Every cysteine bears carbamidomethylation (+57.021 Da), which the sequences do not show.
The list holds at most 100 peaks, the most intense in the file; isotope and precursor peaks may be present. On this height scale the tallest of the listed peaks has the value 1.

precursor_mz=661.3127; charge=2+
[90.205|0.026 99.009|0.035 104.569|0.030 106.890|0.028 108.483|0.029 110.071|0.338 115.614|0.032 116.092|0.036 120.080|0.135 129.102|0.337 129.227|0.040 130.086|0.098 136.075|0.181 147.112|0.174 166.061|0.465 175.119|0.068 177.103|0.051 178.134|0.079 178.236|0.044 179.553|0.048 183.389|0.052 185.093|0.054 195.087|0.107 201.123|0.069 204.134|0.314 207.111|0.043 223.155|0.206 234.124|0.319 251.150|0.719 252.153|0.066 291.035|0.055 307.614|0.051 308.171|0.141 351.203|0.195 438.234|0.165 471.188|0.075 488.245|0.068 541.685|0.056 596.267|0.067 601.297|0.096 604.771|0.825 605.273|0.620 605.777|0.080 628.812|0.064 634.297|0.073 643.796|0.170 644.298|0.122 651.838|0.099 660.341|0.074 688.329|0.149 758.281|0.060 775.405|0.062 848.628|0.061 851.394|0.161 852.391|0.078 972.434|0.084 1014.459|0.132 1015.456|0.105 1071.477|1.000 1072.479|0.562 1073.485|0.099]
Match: IHGYYSYSFGK
Probability correct: 0.99
Theoretical neutral mass: 1320.6139 Da
Error: -2.3 ppm
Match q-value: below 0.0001
Measured neutral mass: 1320.611 Da
Order not fixed by the main ion series: none
Peak annotations: 147.112 is y1; 204.134 is y2; 351.203 is y3; 438.234 is y4; 601.297 is y5; 688.329 is y6; 851.394 is y7; 1014.459 is y8; 1071.477 is y9; 604.771 is y10++; 251.150 is b2; 308.171 is b3; 634.297 is b5; 129.102 is y1-H2O; 130.086 is y1-NH3; 223.155 is a2; 195.087 is int HG; 471.188 is int GYYS; 110.071 is imm H; 120.080 is imm F; 136.075 is imm Y; 252.153 is b2 iso1; 605.273 is y10++ iso1; 605.777 is y10++ iso2; 852.391 is y7 iso1; 1015.456 is y8 iso1; 1072.479 is y9 iso1; 1073.485 is y9 iso2

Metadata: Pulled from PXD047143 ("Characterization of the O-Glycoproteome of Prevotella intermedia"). Organism of origin: Prevotella intermedia ATCC 25611 = DSM 20706. Conditions of this sample: strain: ATCC 25611. Cleavage enzyme: trypsin. Instrument used: Orbitrap Fusion Lumos.